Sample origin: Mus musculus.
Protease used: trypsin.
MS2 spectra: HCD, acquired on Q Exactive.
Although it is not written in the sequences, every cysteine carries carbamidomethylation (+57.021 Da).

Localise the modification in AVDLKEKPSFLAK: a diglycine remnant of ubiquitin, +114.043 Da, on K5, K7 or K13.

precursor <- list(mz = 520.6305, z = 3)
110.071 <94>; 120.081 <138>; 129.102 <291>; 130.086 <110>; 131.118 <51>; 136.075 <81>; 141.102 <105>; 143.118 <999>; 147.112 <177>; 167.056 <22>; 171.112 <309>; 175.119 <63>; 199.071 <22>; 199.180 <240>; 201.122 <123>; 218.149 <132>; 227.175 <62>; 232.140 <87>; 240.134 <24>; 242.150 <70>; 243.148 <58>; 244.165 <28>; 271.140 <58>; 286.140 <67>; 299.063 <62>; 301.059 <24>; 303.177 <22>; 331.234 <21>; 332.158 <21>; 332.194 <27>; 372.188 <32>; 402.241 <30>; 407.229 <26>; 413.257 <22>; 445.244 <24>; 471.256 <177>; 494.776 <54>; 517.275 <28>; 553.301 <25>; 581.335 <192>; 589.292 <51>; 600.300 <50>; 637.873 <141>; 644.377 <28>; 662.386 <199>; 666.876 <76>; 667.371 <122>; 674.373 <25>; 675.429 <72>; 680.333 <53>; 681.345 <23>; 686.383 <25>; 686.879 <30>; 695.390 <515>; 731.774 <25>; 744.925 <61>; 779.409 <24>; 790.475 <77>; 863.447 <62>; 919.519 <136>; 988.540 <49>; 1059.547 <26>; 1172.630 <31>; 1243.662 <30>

Placement on K5 fits y7 at 790.475 and y8 at 919.519; placement on K7 does not. It is K5, and not K13, that fits y1 at 147.112, y6 at 662.386 and y8 at 919.519. The site is K5, that is, AVDLK(gg)EKPSFLAK.

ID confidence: secure
Peak annotations: immonium F = 120.081, y1-H2O = 129.102, y1-NH3 = 130.086, a2 = 143.118, y1 = 147.112, b2 = 171.112, y2-NH3 = 201.122, y2 = 218.149, b3 = 286.140, y3 = 331.234, internal PSF = 332.158, internal FLA = 332.194, internal K(gg)E = 372.188, internal PSFL = 445.244, internal DLK(gg) = 471.256, y9^2 = 581.335, internal DLK(gg)E = 600.300, y10^2 = 637.873, y6-H2O = 644.377, y6 = 662.386, y11-H2O^2 = 686.383, y11-NH3^2 = 686.879, y11^2 = 695.390, y12^2 = 744.925, y7 = 790.475, y8 = 919.519